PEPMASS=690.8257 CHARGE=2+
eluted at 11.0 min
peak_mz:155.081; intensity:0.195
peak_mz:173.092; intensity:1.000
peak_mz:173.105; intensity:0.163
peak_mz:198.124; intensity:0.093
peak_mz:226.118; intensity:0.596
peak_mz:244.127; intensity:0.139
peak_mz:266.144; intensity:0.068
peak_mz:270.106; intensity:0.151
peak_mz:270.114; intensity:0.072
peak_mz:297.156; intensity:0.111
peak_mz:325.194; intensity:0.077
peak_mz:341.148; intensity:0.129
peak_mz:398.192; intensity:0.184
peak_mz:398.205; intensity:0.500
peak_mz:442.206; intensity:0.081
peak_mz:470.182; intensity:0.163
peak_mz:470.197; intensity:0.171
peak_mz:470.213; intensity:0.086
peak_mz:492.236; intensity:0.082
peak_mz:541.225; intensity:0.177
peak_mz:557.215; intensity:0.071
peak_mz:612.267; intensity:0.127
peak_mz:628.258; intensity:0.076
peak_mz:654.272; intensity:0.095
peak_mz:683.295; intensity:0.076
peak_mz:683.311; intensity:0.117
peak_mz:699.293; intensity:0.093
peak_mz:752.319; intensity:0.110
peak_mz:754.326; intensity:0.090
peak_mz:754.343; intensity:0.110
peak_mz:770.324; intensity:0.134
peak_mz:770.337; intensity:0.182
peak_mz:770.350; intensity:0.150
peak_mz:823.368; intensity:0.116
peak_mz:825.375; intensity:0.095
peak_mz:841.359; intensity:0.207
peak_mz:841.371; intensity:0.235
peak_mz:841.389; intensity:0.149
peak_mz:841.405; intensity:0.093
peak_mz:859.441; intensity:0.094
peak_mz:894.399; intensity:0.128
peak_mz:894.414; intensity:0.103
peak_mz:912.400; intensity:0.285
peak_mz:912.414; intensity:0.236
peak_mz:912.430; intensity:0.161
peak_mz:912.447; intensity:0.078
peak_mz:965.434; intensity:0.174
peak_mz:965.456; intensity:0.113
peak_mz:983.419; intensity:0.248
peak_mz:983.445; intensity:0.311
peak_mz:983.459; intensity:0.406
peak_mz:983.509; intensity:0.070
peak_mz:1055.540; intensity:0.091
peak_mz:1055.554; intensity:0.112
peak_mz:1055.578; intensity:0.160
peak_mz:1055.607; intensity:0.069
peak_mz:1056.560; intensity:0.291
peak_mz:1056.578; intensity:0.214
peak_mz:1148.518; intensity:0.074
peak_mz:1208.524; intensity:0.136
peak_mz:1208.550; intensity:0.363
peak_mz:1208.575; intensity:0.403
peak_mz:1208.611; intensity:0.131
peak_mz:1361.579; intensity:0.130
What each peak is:
| m/z | ion |
|---|---|
| 155.08 | y2-H2O |
| 173.09 | y2 |
| 198.12 | a3 |
| 226.12 | b3 |
| 244.13 | y3 |
| 270.11 | PGD internal |
| 341.15 | b4 |
| 398.21 | y5 |
| 894.40 | y11-H2O |
| 912.40 | y11 |
| 965.43 | b11-H2O |
| 983.45 | b11 |
| 1208.55 | b14 |
Peptide candidates: {"APGDKGESGPSGPAGP": "high, 85%"}
Chemical formula: C57H89N17O23
Backbone bonds with an ion: 6 of 15
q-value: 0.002
Protein: Collagen alpha-1(I) chain (COL1A1, P02452)
Protein positions: 777-792
Measured neutral mass: 1379.637 Da
Order not shown by the fragments: A1-G3, G6-S11, G12-P13, G15-P16

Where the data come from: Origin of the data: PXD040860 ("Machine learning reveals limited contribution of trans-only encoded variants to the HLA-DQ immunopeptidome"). The sample was taken from Homo sapiens. Experimental condition: run type: fraction series; strain: IHW09090; material: HLA-homozygous B lymphoblastoid cells; medium: RPMI with 15% fetal bovine serum and sodium pyruvate; extract: HLA-DQ-bound peptides (SPVL3 antibody affinity eluate); fraction: RP-HPLC fraction 17. No protease was used to prepare these peptides. MS used: TripleTOF 5600.